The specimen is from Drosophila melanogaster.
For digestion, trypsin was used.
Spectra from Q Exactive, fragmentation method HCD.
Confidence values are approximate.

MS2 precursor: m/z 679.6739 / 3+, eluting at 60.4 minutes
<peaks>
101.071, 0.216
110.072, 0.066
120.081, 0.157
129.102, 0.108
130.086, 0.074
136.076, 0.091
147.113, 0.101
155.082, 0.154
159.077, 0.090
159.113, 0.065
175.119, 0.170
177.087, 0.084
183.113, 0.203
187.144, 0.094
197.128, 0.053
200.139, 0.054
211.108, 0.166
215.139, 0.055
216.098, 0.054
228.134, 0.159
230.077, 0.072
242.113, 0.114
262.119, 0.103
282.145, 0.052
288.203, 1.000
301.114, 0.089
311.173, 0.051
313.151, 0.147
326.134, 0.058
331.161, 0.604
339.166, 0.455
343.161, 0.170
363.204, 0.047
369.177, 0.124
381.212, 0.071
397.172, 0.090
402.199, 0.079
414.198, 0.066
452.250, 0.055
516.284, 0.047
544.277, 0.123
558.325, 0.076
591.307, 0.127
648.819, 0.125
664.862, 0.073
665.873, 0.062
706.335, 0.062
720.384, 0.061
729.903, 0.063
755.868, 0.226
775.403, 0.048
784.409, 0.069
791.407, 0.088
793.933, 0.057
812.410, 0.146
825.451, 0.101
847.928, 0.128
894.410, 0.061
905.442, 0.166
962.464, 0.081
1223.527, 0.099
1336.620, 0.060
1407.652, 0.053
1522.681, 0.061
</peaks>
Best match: LNDAIVDDSFRPYQDIR 99%
Chemical formula: C89H137N25O30 | Theoretical neutral mass: 2035.9963 Da | Mass error: +1.7 ppm | Bonds covered: 11 of 16 | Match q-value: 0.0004 | Protein: Peptidyl-prolyl cis-trans isomerase (Ppil4, Q9XYZ6) | Species: Drosophila melanogaster | Precursor neutral mass: 2036.000 Da | Residues whose order the peaks leave open: S9-R11, P12-D15
Assignments: 101.071: imm(Q), 120.081: imm(F), 136.076: imm(Y), 175.119: y1, 200.139: a2, 211.108: b2-NH3, 228.134: b2, 230.077: internal-ND, 288.203: y2, 301.114: internal-NDA, 326.134: b3-NH3, 339.166: y5-NH3++, 343.161: b3, 397.172: b4-NH3, 414.198: b4, 591.307: y9++, 648.819: y10++, 706.335: y11++, 755.868: y12++, 791.407: y6, 812.410: y13++, 847.928: y14++, 905.442: y15++, 962.464: y16++